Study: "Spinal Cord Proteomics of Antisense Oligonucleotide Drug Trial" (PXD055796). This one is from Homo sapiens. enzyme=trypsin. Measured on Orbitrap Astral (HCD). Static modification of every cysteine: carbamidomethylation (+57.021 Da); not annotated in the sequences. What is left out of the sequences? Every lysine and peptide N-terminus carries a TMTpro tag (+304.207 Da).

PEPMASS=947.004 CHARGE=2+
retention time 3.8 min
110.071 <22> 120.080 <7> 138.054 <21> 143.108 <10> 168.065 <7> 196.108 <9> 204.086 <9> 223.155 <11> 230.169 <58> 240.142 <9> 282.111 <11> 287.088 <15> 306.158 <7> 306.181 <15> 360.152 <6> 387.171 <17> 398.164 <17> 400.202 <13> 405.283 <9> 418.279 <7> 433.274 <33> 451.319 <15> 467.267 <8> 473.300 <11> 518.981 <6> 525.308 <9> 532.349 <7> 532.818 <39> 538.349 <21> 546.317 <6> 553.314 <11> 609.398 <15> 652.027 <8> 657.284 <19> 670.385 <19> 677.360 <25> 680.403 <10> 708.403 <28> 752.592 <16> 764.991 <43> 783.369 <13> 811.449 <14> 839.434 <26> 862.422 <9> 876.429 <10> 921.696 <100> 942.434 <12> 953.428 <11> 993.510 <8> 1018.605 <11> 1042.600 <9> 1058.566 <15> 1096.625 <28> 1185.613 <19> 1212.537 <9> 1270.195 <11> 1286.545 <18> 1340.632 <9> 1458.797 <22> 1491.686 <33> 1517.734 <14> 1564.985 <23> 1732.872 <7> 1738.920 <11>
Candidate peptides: {"QQFMTTQDASK": "near certain, 99%"}
Share of listed intensity explained: 18%
Backbone bonds with an ion: 6 of 10
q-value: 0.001
From protein: Secretagogin (SCGN, O76038)
Neutral mass: 1891.993 Da
Residues the ladder does not order: Q2-F3, T5-D8
Annotation:
imm(F) 120.08
a1 405.28
b1 433.27
y1 451.32
y2 538.35
y3 609.40
a3 680.40
b3 708.40
a4 811.45
b4 839.43
y8 1185.61